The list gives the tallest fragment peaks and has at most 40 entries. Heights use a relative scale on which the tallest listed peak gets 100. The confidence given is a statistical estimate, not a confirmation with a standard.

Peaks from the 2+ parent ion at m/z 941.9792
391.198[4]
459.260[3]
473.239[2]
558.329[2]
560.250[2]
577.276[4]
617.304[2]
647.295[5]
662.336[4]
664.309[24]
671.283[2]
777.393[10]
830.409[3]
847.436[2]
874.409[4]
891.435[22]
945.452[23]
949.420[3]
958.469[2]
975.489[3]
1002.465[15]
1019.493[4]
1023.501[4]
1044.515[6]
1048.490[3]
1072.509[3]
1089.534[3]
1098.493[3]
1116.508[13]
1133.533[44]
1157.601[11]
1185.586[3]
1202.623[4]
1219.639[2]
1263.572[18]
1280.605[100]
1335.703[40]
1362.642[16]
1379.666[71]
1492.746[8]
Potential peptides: {"LNYIVFNQNISNMANK": "99%"}
Modifications: none; Molecular formula: C83H131N23O25S; Theoretical neutral mass: 1881.9407 Da; Mass error: +1.7 ppm; Matched intensity: 75%; Cleavages seen: 9 of 15; Protein match: ABC-type transport system, oligopeptide-family solute-binding protein (appA, Q183A6); Stretches of unproven order: L1-Y3, N12-K16
Labelled peaks: y5+ 577.276, y6+ 664.309, y7+ 777.393, y8+ 891.435, y9+ 1019.493, y10+ 1133.533, y11+ 1280.605, y12+ 1379.666, y13+ 1492.746, b3+ 391.198, b10+ 1219.639, y5-NH3+ 560.250, y8-NH3+ 874.409, y9-NH3+ 1002.465, y10-NH3+ 1116.508, y11-NH3+ 1263.572, y12-NH3+ 1362.642, b7-NH3+ 847.436, b8-NH3+ 975.489, b9-NH3+ 1089.534, b10-NH3+ 1202.623

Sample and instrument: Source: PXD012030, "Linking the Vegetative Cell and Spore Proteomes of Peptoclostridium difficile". The sample was obtained from Clostridioides difficile 630. Conditions of this sample: strain: 630; method: 15N metabolic labelling; ZIC-HILIC fractionation; nanoLC FT-ICR MS/MS. The protein sample was treated with trypsin for digestion.